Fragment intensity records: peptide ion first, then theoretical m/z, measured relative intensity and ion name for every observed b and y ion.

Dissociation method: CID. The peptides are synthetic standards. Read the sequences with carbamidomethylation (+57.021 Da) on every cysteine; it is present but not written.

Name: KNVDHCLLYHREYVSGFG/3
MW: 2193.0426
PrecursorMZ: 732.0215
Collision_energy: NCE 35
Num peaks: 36
223.108 4 y2
280.129 1 y3
342.214 1 b3
367.161 6 y4
377.669 2 b6^2+
434.211 2 b7^2+
457.241 10 b4
466.230 4 y5
490.753 7 b8^2+
526.251 5 y9^2+
572.284 11 b9^2+
594.299 5 b5
607.783 5 y10^2+
629.293 11 y6
640.814 7 b10^2+
664.325 4 y11^2+
718.864 4 b11^2+
720.867 12 y12^2+
758.336 3 y7
783.386 7 b12^2+
800.882 4 y13^2+
864.917 23 b13^2+
867.414 5 b7
869.412 34 y14^2+
914.437 76 y8
926.925 13 y15^2+
957.968 20 b15^2+
976.460 14 y16^2+
980.498 4 b8
986.478 100 b16^2+
1033.481 70 y17^2+
1051.496 10 y9
1143.562 3 b9
1214.559 6 y10
1327.643 2 y11
1440.727 1 y12

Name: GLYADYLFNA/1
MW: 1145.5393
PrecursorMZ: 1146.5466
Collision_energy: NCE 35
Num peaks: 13
334.176 1 b3
351.166 1 y3
405.213 1 b4
464.250 1 y4
520.240 6 b5
627.314 4 y5
683.304 18 b6
742.341 3 y6
796.388 66 b7
813.378 4 y7
943.456 100 b8
976.441 9 y8
1057.499 48 b9

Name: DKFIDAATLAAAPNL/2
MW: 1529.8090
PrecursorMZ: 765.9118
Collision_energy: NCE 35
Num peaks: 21
246.145 2 y2
343.198 82 y3
414.235 35 y4
485.272 11 y5
504.282 8 b4
556.309 38 y6
594.817 1 b12^2+
619.309 5 b5
643.343 2 b13^2+
669.393 12 y7
690.346 9 b6
700.364 9 b14^2+
841.478 7 y9
862.430 12 b8
912.515 4 y10
975.515 57 b9
1027.542 7 y11
1046.552 36 b10
1117.589 57 b11
1188.626 100 b12
1287.694 2 y13

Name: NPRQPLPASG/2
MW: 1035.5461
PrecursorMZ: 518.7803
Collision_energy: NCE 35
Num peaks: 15
163.071 2 y2
331.161 75 y4
353.703 1 b6^2+
368.204 3 b3
402.230 7 b7^2+
437.748 34 b8^2+
444.245 5 y5
461.759 11 y9^2+
481.264 48 b9^2+
496.263 13 b4
541.298 7 y6
669.357 3 y7
706.399 100 b6
825.458 2 y8
874.489 6 b8

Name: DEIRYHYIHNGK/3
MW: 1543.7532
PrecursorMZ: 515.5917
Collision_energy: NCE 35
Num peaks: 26
147.113 4 y1
159.592 4 y3^2+
204.134 8 y2
228.122 4 y4^2+
245.077 19 b2
257.635 6 b4^2+
284.664 2 y5^2+
318.177 15 y3
366.195 32 y6^2+
407.696 100 b6^2+
434.725 70 y7^2+
455.236 58 y4
489.227 75 b7^2+
545.769 30 b8^2+
568.320 100 y5
594.307 19 y9^2+
614.299 17 b9^2+
650.849 89 y10^2+
671.320 26 b10^2+
677.325 15 b5
699.831 38 b11^2+
715.370 15 y11^2+
731.383 91 y6
814.384 79 b6
977.448 4 b7
1090.532 13 b8

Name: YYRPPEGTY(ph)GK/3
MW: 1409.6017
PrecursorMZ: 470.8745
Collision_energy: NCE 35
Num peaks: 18
274.609 1 y4^2+
303.120 4 y5^2+
327.134 11 b2
403.695 16 b6^2+
432.206 2 b7^2+
447.164 5 y3
464.694 33 y8^2+
482.730 1 b8^2+
483.235 5 b3
542.745 100 y9^2+
548.212 3 y4
604.245 1 b9^2+
605.233 14 y5
624.276 36 y10^2+
632.755 1 b10^2+
806.383 3 b6
831.328 3 y7
928.381 2 y8

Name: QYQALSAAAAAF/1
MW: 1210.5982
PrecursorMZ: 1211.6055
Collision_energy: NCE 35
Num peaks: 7
604.309 2 b5
691.341 2 b6
762.378 4 b7
833.415 13 b8
904.452 25 b9
975.489 65 b10
1046.526 100 b11

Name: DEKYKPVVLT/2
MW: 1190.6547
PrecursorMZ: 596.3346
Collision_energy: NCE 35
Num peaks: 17
233.150 8 y2
245.077 9 b2
373.172 4 b3
431.286 2 y4
474.300 25 y8^2+
480.263 13 b8^2+
528.339 27 y5
536.235 12 b4
536.805 100 b9^2+
538.821 45 y9^2+
656.434 10 y6
664.330 8 b5
819.497 23 y7
860.451 12 b7
947.592 4 y8
959.520 31 b8
1072.604 6 b9

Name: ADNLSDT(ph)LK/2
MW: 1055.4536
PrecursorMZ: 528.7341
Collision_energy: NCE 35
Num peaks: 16
187.071 8 b2
260.197 7 y2
278.623 2 y4^2+
301.114 22 b3
378.681 3 y6^2+
414.198 29 b4
435.702 22 y7^2+
441.211 18 y3
493.216 6 y8^2+
501.230 44 b5
556.238 16 y4
616.257 6 b6
643.270 100 y5
756.354 33 y6
870.397 27 y7
910.355 3 b8

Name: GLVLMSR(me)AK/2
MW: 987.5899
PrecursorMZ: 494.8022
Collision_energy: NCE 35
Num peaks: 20
147.113 1 y1
171.113 12 b2
218.150 4 y2
270.181 46 b3
303.673 3 y5^2+
360.215 35 y6^2+
383.265 13 b4
386.231 3 b7^2+
388.267 8 y3
409.749 79 y7^2+
421.749 4 b8^2+
466.292 9 y8^2+
475.299 51 y4
514.306 4 b5
601.338 2 b6
606.339 100 y5
719.423 91 y6
771.455 11 b7
818.492 18 y7
842.492 16 b8

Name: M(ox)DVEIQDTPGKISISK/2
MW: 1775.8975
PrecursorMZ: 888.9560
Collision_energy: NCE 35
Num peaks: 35
263.070 5 b2
347.229 5 y3
362.138 21 b3
434.261 13 y4
465.785 3 y9^2+
491.181 22 b4
523.298 4 y10^2+
547.345 19 y5
587.327 6 y11^2+
604.265 23 b5
615.787 4 b11^2+
643.869 16 y12^2+
672.329 4 b12^2+
675.440 3 y6
708.391 11 y13^2+
715.845 7 b13^2+
732.323 17 b6
757.925 100 y14^2+
772.387 4 b14^2+
815.903 12 b15^2+
829.514 91 y8
847.350 56 b7
930.562 74 y9
948.398 18 b8
1045.451 54 b9
1102.472 2 b10
1173.647 55 y11
1230.567 7 b11
1286.731 35 y12
1343.651 17 b12
1415.774 27 y13
1430.683 6 b13
1514.842 2 y14
1543.767 20 b14
1630.799 3 b15